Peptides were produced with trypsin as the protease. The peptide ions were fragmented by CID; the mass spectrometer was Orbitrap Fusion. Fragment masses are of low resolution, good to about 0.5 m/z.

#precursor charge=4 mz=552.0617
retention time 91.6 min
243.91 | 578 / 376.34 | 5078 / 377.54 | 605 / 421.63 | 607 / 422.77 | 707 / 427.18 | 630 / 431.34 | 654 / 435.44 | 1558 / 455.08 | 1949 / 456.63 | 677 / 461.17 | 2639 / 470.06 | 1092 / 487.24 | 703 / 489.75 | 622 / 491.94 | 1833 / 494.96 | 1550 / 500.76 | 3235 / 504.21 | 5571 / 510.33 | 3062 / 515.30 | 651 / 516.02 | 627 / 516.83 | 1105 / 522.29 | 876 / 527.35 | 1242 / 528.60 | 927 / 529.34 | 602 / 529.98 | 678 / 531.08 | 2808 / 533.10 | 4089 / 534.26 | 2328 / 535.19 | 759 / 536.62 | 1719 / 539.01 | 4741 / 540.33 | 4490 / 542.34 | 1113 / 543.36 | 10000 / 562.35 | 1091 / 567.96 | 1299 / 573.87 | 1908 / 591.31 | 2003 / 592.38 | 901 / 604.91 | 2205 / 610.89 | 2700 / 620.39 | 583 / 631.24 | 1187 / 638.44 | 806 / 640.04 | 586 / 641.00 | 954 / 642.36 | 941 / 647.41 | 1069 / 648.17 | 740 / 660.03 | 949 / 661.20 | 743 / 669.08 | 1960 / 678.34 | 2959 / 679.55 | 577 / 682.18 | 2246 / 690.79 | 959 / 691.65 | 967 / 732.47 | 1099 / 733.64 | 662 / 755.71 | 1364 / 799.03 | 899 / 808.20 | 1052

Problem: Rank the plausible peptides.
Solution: [TMT6plex]-LILYHWTHSFSSQK[TMT6plex] (confidence 99%)

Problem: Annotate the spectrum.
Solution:
- y2, 504.21
- y1, 376.34
- b11+++, 539.01
- b10+++, 510.33
- y4, 678.34
- y3, 591.31
- y9++, 669.08
- b5++, 435.44
- b4, 732.47
- b8++, 647.41
- b9++, 690.79
- y3 isotope, 592.38
- b11-H2O++, 799.03
- y2-NH3, 487.24
- b4 isotope, 733.64
- y1 isotope, 377.54

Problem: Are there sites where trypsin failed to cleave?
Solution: Zero missed sites.